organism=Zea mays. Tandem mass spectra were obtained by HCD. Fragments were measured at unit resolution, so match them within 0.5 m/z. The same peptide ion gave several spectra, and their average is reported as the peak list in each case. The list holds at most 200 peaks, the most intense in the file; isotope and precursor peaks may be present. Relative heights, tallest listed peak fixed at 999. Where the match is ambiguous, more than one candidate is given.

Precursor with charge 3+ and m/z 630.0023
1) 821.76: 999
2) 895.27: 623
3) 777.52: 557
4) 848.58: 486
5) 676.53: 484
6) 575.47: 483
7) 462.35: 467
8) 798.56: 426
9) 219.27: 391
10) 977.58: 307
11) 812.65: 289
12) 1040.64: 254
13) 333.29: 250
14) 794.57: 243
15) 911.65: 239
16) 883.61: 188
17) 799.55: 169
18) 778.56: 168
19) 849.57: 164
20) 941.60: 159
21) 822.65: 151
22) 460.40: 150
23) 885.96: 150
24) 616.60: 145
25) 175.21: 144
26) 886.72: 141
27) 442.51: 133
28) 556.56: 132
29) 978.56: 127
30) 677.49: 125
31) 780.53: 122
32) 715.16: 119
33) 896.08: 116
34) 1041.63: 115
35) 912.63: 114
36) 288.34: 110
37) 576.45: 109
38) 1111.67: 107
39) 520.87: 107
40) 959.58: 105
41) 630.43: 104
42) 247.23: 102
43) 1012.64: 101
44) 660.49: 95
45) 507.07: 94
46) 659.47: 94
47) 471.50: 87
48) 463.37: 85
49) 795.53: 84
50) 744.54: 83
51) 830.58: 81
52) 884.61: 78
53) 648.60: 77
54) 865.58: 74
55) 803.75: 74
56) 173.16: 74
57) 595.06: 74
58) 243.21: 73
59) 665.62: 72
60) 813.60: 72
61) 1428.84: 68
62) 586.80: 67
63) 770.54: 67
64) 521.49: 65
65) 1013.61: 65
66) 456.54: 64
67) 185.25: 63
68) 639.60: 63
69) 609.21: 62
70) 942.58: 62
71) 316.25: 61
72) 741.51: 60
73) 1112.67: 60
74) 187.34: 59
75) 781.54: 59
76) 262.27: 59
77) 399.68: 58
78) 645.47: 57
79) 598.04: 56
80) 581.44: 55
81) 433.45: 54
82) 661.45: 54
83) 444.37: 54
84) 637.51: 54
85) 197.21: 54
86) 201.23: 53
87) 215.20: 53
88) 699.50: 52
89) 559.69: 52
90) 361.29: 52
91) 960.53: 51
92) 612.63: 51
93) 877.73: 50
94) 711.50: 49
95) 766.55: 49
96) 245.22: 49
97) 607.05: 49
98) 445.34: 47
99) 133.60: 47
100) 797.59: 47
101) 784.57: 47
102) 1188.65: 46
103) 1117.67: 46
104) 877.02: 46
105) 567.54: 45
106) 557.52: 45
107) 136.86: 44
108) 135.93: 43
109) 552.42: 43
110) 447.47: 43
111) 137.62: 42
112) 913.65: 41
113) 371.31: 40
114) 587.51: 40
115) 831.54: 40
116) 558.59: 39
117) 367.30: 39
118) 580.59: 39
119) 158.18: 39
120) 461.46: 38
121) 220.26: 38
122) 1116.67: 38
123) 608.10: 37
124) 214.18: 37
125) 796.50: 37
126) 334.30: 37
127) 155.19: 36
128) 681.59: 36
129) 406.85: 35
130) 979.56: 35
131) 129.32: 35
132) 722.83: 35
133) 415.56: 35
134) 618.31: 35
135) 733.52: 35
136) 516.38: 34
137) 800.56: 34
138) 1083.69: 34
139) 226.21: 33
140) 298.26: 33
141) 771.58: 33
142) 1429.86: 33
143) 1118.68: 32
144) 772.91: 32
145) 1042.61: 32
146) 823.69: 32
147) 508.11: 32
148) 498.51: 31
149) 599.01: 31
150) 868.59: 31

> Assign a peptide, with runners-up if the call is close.
VFGRPPGSIEATTLEASR, 0.99

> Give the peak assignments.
{"821.76": "y16++", "895.27": "y17++", "777.52": "y7", "848.58": "y8", "676.53": "y6", "575.47": "y5", "462.35": "y4", "798.56": "b8", "219.27": "a2", "977.58": "y9", "812.65": "y16-H2O++", "1040.64": "b10", "333.29": "y3", "911.65": "b9", "799.55": "b8 M+1", "849.57": "y8 M+1", "460.40": "b4", "175.21": "y1", "556.56": "b11++", "978.56": "y9 M+1", "677.49": "y6 M+1", "780.53": "b8-H2O", "715.16": "y14++", "1041.63": "b10 M+1", "912.63": "b9 M+1", "288.34": "y5++", "576.45": "y5 M+1", "1111.67": "b11", "520.87": "b10++", "959.58": "y9-H2O", "247.23": "b2", "659.47": "y6-NH3", "463.37": "y4 M+1", "830.58": "y8-H2O", "1428.84": "y14", "316.25": "y3-NH3", "1112.67": "b11 M+1", "262.27": "y2", "444.37": "y4-H2O", "960.53": "y9-H2O M+1", "711.50": "b7", "245.22": "y2-NH3", "461.46": "b4 M+1", "1429.86": "y14 M+1"}

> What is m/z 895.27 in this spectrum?
The annotation at m/z 895.27 is y17++, which stands for the last 17 residues (FGRPPGSIEATTLEASR), charge 2+.